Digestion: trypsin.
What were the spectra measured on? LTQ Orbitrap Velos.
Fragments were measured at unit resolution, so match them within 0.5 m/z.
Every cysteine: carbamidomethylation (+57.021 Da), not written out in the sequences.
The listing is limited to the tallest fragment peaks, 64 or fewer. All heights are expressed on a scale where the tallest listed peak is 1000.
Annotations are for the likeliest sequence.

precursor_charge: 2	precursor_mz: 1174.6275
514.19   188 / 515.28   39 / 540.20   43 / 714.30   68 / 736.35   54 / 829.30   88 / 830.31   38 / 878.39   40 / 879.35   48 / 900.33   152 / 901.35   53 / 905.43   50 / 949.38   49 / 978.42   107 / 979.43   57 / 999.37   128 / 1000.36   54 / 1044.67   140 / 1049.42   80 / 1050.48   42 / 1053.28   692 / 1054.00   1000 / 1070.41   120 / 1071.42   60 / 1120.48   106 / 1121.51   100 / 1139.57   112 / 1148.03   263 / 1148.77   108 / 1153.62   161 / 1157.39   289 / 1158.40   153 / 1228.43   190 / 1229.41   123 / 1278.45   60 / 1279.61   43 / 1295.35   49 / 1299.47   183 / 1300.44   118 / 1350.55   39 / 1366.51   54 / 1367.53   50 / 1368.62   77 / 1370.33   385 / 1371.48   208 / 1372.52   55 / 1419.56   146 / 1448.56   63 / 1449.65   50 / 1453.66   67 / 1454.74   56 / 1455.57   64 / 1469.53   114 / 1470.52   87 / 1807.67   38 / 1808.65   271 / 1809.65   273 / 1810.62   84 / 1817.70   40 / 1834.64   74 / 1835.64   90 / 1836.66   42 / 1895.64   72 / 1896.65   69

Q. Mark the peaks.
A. 514.19 y4 | 714.30 y6 +SL | 829.30 y7 +D | 900.33 y8 +A | 999.37 y9 +V | 1070.41 y10 +A | 1157.39 y11 +S | 1228.43 y12 +A | 1299.47 y13 +A | 1370.33 y14 +A | 1469.53 y15 +V | 1808.65 y18 +PEL | 1054.00 y21 2+ +PLS | 540.20 b5 | 879.35 b8 +PEL | 978.42 b9 +V | 1049.42 b10 +A | 1120.48 b11 +A | 1278.45 b13 +AS | 1448.56 b15 +AV | 515.28 y4 isotope | 830.31 y7 isotope | 901.35 y8 isotope | 979.43 b9 isotope | 1000.36 y9 isotope | 1050.48 b10 isotope | 1071.42 y10 isotope | 1158.40 y11 isotope | 1229.41 y12 isotope | 1279.61 b13 isotope | 1300.44 y13 isotope | 1371.48 y14 isotope | 1449.65 b15 isotope | 1470.52 y15 isotope | 1809.65 y18 isotope

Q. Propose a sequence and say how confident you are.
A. IEPLSPELVAAASAVADSLPFDK[Label:13C(6)15N(2)], 0.99

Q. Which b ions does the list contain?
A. b5, b8, b9, b10, b11, b13 and b15.

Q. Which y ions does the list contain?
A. y4, y6, y7, y8, y9, y10, y11, y12, y13, y14, y15, y18 and y21.

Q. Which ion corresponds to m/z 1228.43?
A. What appears at m/z 1228.43 is y12, namely the last 12 residues (ASAVADSLPFDK), charge 1+.

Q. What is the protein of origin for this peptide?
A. Small ribosomal subunit protein mS31 (MRPS31, Q92665), residues 148 to 170.